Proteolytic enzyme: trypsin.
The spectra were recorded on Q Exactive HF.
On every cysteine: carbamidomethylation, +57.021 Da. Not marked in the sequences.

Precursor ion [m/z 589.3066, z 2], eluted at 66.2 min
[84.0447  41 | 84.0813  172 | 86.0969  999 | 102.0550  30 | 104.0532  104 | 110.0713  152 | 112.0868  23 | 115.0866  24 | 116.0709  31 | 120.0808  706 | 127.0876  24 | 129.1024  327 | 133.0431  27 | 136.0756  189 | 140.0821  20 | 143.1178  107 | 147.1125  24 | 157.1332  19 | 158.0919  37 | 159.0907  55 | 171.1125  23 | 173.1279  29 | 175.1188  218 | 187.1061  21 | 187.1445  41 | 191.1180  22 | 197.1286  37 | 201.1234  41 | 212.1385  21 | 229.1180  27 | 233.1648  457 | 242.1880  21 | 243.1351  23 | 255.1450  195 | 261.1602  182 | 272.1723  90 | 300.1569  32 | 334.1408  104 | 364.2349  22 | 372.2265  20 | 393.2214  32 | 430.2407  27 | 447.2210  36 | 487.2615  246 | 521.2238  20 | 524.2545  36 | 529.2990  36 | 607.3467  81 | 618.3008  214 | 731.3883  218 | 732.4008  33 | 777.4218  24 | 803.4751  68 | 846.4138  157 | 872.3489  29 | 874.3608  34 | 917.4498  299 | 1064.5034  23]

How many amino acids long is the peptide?
Length: 11 residues.

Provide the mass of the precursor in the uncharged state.
Taking the proton mass 1.00728 off the m/z and then multiplying by 2 gives 1176.599 Da.

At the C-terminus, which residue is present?
That is arginine (R).

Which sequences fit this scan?
LFADIMGSAPR
Confidence: confident, 99%

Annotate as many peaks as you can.
immonium L/I at 86.0969, immonium M at 104.0532, immonium R-NH3 at 112.0868, immonium F at 120.0808, y1-NH3 at 158.0919, y1 at 175.1188, internal DI-CO at 201.1234, internal DI at 229.1180, a2 at 233.1648, y2-NH3 at 255.1450, b2 at 261.1602, y2 at 272.1723, internal ADI at 300.1569, internal FAD at 334.1408, y4 at 430.2407, b4 at 447.2210, y5 at 487.2615, y10-NH3 2+ at 524.2545, y6 at 618.3008, y7 at 731.3883, y8 at 846.4138, y9 at 917.4498, y10 at 1064.5034

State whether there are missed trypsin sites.
Count: 0.

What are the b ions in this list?
b2 and b4.

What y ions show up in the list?
y1, y2, y4, y5, y6, y7, y8, y9 and y10.